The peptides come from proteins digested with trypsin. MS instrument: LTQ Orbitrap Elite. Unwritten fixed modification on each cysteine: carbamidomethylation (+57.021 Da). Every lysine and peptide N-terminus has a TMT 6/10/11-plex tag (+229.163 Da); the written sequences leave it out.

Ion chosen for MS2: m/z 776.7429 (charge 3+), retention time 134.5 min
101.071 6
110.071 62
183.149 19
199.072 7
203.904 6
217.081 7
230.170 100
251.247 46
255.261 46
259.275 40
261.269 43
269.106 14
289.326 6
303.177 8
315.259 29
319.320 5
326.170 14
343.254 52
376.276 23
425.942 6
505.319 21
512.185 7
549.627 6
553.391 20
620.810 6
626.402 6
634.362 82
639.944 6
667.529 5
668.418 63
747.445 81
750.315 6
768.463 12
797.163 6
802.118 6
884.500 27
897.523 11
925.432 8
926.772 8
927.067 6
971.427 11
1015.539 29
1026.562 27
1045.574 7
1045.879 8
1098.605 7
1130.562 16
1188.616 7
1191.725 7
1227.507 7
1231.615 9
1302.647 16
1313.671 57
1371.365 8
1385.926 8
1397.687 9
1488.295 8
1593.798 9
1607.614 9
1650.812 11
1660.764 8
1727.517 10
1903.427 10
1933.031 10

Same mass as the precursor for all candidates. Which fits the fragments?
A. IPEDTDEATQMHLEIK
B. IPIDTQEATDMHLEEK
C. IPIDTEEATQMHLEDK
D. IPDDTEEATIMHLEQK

Which one? B, IPIDTQEATDMHLEEK. Ion types: b and y; matched: 2 for A, 15 for B, 5 for C and 2 for D.

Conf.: secure
Assigned peaks: {"101.071": "Q immonium", "110.071": "H immonium", "199.072": "int DT-H2O", "217.081": "int DT", "230.170": "cleaved tag", "269.106": "int MH", "315.259": "a1", "326.170": "int PID", "343.254": "b1", "376.276": "y1", "505.319": "y2", "553.391": "b3", "634.362": "y3", "668.418": "b4", "747.445": "y4", "884.500": "y5", "897.523": "b6", "1015.539": "y6", "1026.562": "b7", "1130.562": "y7", "1231.615": "y8", "1302.647": "y9", "1313.671": "b10"}